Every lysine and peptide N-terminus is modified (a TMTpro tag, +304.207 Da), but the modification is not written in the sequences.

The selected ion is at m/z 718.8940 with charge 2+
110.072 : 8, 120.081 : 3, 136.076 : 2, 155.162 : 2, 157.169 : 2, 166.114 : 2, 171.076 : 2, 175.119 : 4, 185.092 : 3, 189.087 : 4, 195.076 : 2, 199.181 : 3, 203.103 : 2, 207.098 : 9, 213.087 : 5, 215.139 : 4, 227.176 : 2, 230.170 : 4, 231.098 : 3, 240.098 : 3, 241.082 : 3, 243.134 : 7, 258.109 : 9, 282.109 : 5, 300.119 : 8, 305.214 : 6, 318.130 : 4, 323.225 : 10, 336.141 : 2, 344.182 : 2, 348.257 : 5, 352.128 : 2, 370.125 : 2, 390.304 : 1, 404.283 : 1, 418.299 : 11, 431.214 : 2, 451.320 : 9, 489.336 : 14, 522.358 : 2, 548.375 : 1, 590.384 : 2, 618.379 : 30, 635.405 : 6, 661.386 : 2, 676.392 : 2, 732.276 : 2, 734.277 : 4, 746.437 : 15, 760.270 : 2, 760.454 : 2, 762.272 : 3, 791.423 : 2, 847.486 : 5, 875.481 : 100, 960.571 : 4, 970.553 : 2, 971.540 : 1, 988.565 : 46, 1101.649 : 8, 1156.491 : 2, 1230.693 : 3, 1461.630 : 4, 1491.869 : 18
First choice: LAEQELIETS (confident)
Chemical formula: C56[13C]7H106N12[15N]2O23
Calculated mass: 1435.7731 Da
Matched intensity: 70%
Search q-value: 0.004
Stretches of unproven order: T9-S10
Assignments: 207.098 (y2), 336.141 (y3), 418.299 (b1), 489.336 (b2), 618.379 (b3), 746.437 (b4), 875.481 (b5), 988.565 (b6), 1101.649 (b7), 1230.693 (b8), 189.087 (y2-H2O), 318.130 (y3-H2O), 431.214 (y4-H2O), 970.553 (b6-H2O), 971.540 (b6-NH3), 390.304 (a1), 590.384 (a3), 847.486 (a5), 960.571 (a6), 199.181 (internal LI-CO), 203.103 (internal ET-CO), 213.087 (internal ET-H2O), 215.139 (internal EL-CO), 227.176 (internal LI), 231.098 (internal ET), 240.098 (internal EQ-H2O), 243.134 (internal EL), 258.109 (internal EQ), 344.182 (internal IET), 305.214 (intact tag)

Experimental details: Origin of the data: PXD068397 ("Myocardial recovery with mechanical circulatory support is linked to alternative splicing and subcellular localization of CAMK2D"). Species sampled: Homo sapiens. Digest: trypsin. Instrument of acquisition: Q Exactive HF-X. Fragments with a clear isotope pattern were recalculated as singly charged ions.